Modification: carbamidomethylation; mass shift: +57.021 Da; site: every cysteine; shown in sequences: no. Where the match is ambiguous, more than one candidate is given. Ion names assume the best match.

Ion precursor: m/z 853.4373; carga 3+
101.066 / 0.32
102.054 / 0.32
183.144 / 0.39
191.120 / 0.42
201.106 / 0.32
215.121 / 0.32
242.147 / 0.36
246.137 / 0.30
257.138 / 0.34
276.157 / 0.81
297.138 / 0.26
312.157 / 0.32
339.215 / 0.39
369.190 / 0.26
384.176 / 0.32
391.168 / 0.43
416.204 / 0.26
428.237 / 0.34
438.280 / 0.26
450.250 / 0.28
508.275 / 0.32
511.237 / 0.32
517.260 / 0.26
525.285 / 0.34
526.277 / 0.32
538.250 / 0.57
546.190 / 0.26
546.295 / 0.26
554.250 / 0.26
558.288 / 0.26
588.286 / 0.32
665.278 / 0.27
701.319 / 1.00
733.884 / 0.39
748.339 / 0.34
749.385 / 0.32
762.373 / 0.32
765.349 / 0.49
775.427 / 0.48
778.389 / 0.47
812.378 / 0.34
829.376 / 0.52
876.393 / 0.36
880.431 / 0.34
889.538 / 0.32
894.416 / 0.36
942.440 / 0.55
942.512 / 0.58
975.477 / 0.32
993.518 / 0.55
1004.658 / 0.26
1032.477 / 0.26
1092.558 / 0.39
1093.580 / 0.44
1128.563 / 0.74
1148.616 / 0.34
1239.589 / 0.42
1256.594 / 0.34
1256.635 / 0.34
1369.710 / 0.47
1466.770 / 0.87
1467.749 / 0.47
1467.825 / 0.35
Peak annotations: y_2 at 276.16, y_4 at 538.25, y_5 at 701.32, y_6 at 829.38, y_7 at 942.44, y_8 at 1128.56, y_9 at 1256.59, y_10 at 1369.71, y_11++ at 733.88, b_7 at 765.35, b_8 at 894.42, b_10 at 1092.56, y_9-NH3 at 1239.59, b_2-H2O at 201.11, b_7-NH3 at 748.34, b_8-H2O at 876.39, b_9-H2O at 975.48, a_2 at 191.12, int(PLQW) at 525.29
Likeliest peptide: AFLDGFNEVVPLQWLQYFDEK 90%
Mods: none | Calculated monoisotopic mass: 2557.2529 Da | Error: +14.5 ppm | Matched intensity: 37% | Bond coverage: 11 of 20 | Protein: NEDD4-like E3 ubiquitin-protein ligase WWP1 (WWP1, Q9H0M0) | Residues: 775-795 | Measured neutral mass: 2557.290 Da

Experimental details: The sample comes from Homo sapiens. Proteins were proteolysed with trypsin. The experiment used TripleTOF 5600 as its mass spectrometer.